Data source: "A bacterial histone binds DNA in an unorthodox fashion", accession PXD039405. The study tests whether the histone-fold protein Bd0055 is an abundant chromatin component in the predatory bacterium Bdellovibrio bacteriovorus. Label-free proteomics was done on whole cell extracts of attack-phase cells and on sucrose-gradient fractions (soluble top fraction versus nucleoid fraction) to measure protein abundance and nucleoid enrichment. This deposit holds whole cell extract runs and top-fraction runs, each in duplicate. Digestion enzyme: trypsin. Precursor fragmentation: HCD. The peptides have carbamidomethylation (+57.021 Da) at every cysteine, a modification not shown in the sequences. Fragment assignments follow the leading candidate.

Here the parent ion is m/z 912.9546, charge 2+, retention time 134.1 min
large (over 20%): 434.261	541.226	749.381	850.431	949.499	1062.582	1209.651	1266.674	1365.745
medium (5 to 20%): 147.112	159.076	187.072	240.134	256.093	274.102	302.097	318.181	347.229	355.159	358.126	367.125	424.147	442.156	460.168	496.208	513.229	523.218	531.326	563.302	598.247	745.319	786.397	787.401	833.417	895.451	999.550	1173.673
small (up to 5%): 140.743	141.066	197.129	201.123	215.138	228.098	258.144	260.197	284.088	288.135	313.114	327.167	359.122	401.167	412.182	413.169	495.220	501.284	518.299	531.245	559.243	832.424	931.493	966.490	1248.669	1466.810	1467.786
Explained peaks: {"y1 +K": 147.112, "y2 +L": 260.197, "y3 +S": 347.229, "y4 +S": 434.261, "y5 +E": 563.302, "y6 +W": 749.381, "y7 +T": 850.431, "y8 +V": 949.499, "y9 +I": 1062.582, "y10 +F": 1209.651, "y11 +G": 1266.674, "y12 +V": 1365.745, "b2 +GE": 187.072, "b3 +D": 302.097, "b4 +G": 359.122, "b5 +T": 460.168, "y7-H2O": 832.424, "y8-H2O": 931.493, "y11-H2O": 1248.669, "b3-H2O": 284.088, "b5-H2O": 442.156, "b6-H2O": 541.226, "b7-H2O": 598.247, "b8-H2O": 745.319, "a2": 159.076, "a3": 274.102, "int TV": 201.123, "int GTV-H2O": 240.134, "int GTV": 258.144, "int TW": 288.135, "int GFI": 318.181}
Interpretation: GEDGTVGFIVTWESSLK
Posterior probability: 99%
Could also be: none close
PTMs: none | Elemental formula: C82H125N19O28 | Calculated monoisotopic mass: 1823.8941 Da | Precursor mass error: +0.3 ppm | Explained intensity: 73% | From protein: Polyketide cyclase (Bd3652, Q6MHA0) | Protein's organism: Bdellovibrio bacteriovorus